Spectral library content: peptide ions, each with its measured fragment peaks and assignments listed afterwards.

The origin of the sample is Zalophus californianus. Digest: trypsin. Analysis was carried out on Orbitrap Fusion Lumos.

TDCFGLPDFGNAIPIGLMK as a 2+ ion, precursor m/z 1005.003
183.150 6
185.092 7
187.144 6
211.145 5
213.088 9
217.082 7 b2
223.090 4
226.156 3
244.166 17
251.086 4
256.130 19
268.167 9 int GLP
278.155 7 y2
285.147 4
308.107 10 int CFG
320.093 9 b3
327.168 34
353.256 8
357.251 4
360.157 4 int PDF
381.252 11 int IPIG
388.156 7
390.176 3 int FGNA
398.205 27
418.268 4
421.158 4
423.136 7 int DCFG
448.260 13 y4
469.243 12
506.173 8 b5-H2O
512.292 6 int PIGLM
514.195 5
524.184 8 b5
526.265 7
531.224 4 int PDFGN
535.226 4
574.262 6
583.286 7
584.255 4
585.235 11
592.247 3
602.260 17 int PDFGNA
609.275 4
619.263 5 b6-H2O
658.398 100 y6
670.326 5
687.354 8
715.343 11
734.374 5
771.481 8 y7
811.456 7
842.522 5 y8
847.457 10
880.479 4
948.460 4
982.505 3
1013.578 7 y10
1090.618 17
1160.648 8 y11
1174.555 4
1188.603 6
1329.751 6
1372.735 32 y13
1443.794 4
ID confidence: firm, 99%

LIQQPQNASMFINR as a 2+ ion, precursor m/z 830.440
143.118 2
146.093 9
147.113 4
171.113 5
175.119 7 y1
186.088 3 int NA
186.124 6
199.181 20 a2
226.120 7 int QP
227.176 10 b2
230.078 3
239.115 11
240.099 11
242.151 4 int IQ
247.145 11
257.126 15 int QQ
270.146 7
285.158 10
289.164 5 y2
340.161 5 int PQN
355.236 12 b3
356.235 4
359.195 27
360.230 14
372.262 3
373.175 2
390.201 8
402.248 6 y3
411.201 3 y7-NH3++
472.280 4
503.285 6
549.317 6 y4
580.784 3 y10-NH3++
589.297 5 y10++
644.321 5 y11-H2O++
680.359 4 y5
689.365 5
700.335 2
708.352 3 y12-H2O++
713.436 7
714.439 7
760.401 3
766.373 3
767.390 13 y6
826.523 3
838.429 10 y7
889.441 4
928.570 4
952.473 13 y8
1018.485 3
1063.510 3 y9-NH3
1080.535 6 y9
1085.638 3
1086.641 6
1147.540 4
1160.563 9 y10-NH3
1177.585 100 y10
1246.677 4
1276.576 6
1288.622 6 y11-NH3
1305.645 12 y11
1343.725 6
1416.678 5 y12-NH3
1433.705 5 y12
ID confidence: firm, 99%

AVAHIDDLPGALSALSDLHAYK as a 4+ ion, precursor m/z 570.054
157.133 10 int AL-CO
175.119 7
183.076 8
185.128 7 int AL
200.103 15
201.123 10 int LS
209.103 11 int AH
226.118 30 int PGA
251.149 7 int HI
254.150 7
310.175 11 y2
311.209 9
322.187 11 int AHI
339.202 9 int LPGA
351.213 8 a4
366.177 15 int HID
379.209 18 b4
381.214 14 y3
382.211 6
404.222 9
417.211 8 y7++
453.210 6 int SDLH
464.298 7 a5
473.754 10 y8++
479.260 8
481.203 12 int HIDD
481.593 18 y14+++
488.262 7
492.292 13 b5
497.270 11 int PGALSA
518.272 16 y4
524.246 13
552.242 20
552.787 12 y10++
607.319 8 b6
609.329 6 y11++
631.356 15 y5
637.331 11
650.319 9
650.817 10
673.358 7 y13++
687.309 7
698.343 14
710.350 8
721.882 11 y14++
722.348 100 b7
725.371 12
736.365 7
746.382 17 y6
754.886 14
795.401 7
807.435 15 a8
810.403 6
833.415 66 y7
835.429 62 b8
838.455 13
946.497 31 y8
975.514 11 b20-H2O++
989.507 9 b10
993.486 7
1017.536 20 y9
1060.539 11 b11
1104.567 31 y10
1180.682 7
ID confidence: firm, 99%

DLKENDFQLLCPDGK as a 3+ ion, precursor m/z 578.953
147.113 14 y1
159.113 13
173.129 8
175.120 27
183.114 10
185.166 13
186.125 7 y2-H2O
187.108 11 y2-NH3
199.182 10
200.140 74
201.124 38 a2
204.135 35 y2
207.114 9
213.088 10
213.161 11
228.135 33
229.120 10 b2
265.120 10
266.152 14
280.131 9
319.163 8 y3
341.220 15
359.243 12
360.201 24
398.206 13 y4-H2O
416.216 65 y4
473.285 12
487.219 11 b8-NH3++
501.215 7 y5-H2O
519.226 58 y5
520.316 13
542.792 9
560.316 9
572.621 9
600.302 10 b5
614.299 8 y6-H2O
616.346 9
617.339 23
620.265 8
630.359 25
632.310 54 y6
634.290 10
647.318 11
653.312 22
662.318 69
686.363 10
701.396 38
704.371 36
709.856 12
715.328 76 b6
745.392 43 y7
762.348 10
816.424 100
826.482 40
856.425 15 y8-NH3
862.398 16 b7
873.450 10 y8
895.532 20
925.500 10
929.509 69
973.460 7
990.459 16 b8
1052.573 10
1072.565 8
ID confidence: firm, 99%